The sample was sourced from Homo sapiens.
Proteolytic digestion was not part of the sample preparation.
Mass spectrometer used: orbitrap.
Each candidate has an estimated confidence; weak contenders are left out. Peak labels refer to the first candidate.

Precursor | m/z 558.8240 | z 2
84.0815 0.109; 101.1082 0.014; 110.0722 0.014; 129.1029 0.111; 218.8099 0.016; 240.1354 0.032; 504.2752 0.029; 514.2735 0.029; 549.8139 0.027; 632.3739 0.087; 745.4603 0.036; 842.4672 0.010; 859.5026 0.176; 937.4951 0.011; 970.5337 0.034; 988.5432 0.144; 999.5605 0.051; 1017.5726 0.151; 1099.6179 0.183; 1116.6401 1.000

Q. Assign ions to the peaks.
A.
y4	504.2752
y5 +K	632.3739
y6 +I	745.4603
y7 +N	859.5026
y8 +E	988.5432
b8	999.5605
y7-NH3	842.4672
y8-H2O	970.5337
b2-H2O	240.1354
a1	101.1082
parent-H2O++	549.8139
parent	1116.6401
imm(K-NH3)	84.0815

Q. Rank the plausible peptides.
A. KENIKTREV
Confidence: secure, 99%

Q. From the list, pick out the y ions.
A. y4, y5, y6, y7 and y8.

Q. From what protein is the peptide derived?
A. Nonsense-mediated mRNA decay factor SMG7 (SMG7, Q92540), residues 548 to 556.

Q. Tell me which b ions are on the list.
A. b8.

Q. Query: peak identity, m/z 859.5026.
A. m/z 859.5026 = y7; the last 7 residues (NIKTREV), charge 1+.